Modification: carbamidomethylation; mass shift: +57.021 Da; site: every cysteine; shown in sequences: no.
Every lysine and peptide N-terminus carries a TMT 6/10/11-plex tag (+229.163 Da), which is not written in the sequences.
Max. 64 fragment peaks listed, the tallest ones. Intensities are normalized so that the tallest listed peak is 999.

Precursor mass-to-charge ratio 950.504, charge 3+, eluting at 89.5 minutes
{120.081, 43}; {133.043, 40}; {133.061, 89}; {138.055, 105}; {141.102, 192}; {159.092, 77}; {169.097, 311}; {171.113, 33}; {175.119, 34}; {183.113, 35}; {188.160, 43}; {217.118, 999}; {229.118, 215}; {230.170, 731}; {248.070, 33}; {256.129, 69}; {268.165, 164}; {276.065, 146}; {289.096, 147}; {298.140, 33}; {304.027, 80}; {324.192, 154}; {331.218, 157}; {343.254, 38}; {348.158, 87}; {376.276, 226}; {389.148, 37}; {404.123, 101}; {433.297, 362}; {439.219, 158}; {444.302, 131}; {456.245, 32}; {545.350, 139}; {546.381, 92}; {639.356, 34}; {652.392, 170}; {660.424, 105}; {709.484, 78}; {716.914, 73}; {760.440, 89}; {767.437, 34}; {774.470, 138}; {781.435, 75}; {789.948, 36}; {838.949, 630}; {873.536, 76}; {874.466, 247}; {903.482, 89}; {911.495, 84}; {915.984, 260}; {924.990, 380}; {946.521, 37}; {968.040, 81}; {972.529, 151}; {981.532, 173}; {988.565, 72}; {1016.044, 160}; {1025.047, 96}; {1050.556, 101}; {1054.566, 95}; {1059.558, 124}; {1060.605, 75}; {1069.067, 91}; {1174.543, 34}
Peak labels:
217.12	y2 +PT
348.16	y3 +M
331.22	b1 +T
444.30	b2 +I
545.35	b3 +T
760.44	b5 +SQ
946.52	b6 +W
652.39	b7^2 +K
716.91	b8^2 +E
781.44	b9^2 +E
838.95	b10^2 +D
874.47	b11^2 +A
924.99	b12^2 +T
981.53	b13^2 +L
1025.05	b14^2 +S
915.98	b12-18^2
972.53	b13-18^2
1016.04	b14-18^2
1059.56	b15-18^2
141.10	internal PA-28
169.10	internal PA
171.11	internal AV
256.13	internal SPA
268.17	internal PAV
159.09	Imm-W
230.17	tag ion
Proposed sequence: TITSQWKEEDATLSSPAVVMPT
How sure: 0.99
Chemical formula: C120[13C]8H207N27[15N]2O41S | Theoretical neutral mass: 2848.4934 Da | Protein: Methylmalonate-semialdehyde/malonate-semialdehyde dehydrogenase [acylating], mitochondrial (Aldh6a1, Q9EQ20) | Protein positions: 511-532 | Taxon: Mus musculus | Observed mass: 2848.490 Da | Peptide ends: one end was not made by the enzyme

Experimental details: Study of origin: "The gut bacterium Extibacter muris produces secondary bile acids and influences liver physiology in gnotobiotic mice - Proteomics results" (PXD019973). This sample is of Mus musculus origin. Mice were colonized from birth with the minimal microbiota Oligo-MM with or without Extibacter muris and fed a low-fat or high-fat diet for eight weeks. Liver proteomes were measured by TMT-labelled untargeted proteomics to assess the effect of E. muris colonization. Sample details: material: liver. Digestion protease: trypsin. Acquisition was done on Q Exactive HF.